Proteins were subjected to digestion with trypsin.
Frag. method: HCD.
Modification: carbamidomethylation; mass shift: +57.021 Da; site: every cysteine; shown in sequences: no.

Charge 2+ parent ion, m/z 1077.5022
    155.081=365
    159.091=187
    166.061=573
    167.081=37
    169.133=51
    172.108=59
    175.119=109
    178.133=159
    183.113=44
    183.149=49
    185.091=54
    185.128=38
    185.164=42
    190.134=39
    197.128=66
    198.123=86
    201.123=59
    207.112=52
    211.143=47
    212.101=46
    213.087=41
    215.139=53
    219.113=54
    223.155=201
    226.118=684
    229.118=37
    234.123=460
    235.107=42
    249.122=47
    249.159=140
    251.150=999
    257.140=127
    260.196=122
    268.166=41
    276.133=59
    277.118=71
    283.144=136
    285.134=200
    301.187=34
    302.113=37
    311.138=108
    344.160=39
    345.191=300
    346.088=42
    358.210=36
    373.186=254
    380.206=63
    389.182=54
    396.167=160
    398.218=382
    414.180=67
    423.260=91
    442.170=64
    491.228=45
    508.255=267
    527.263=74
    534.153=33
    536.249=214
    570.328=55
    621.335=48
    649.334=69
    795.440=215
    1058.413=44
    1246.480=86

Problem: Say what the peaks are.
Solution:
- 260.196: y2 +IK
- 423.260: y3 +Y
- 570.328: y4 +F
- 795.440: y7 +PGA
- 251.150: b2 +IH
- 398.218: b3 +F
- 527.263: b4 +E
- 1058.413: b8
- 1246.480: b10 +MG
- 380.206: b3-H2O
- 223.155: a2
- 226.118: internal-PGA
- 268.166: internal-GIP
- 276.133: internal-GAF
- 346.088: internal-DDD
- 373.186: internal-PGAF
- 396.167: internal-HFE-H2O
- 414.180: internal-HFE
- 536.249: internal-PGAFY
- 649.334: internal-PGAFYI
- 159.091: W immonium

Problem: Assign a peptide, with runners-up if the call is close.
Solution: IHFEWDDDMGIPGAFYIK
How sure: near certain
Other possibilities: nothing close

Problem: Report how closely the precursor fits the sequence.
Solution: With a calculated m/z of 1077.5037, the error comes to -1.4 ppm.

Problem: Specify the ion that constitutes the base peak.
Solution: The peak at m/z 251.150 is b2: the first 2 residues (IH), charge 1+.

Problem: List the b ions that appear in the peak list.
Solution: b2, b3, b4, b8 and b10.

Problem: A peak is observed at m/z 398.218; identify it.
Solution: At m/z 398.218 the ion is b3, which denotes the first 3 residues (IHF), charge 1+.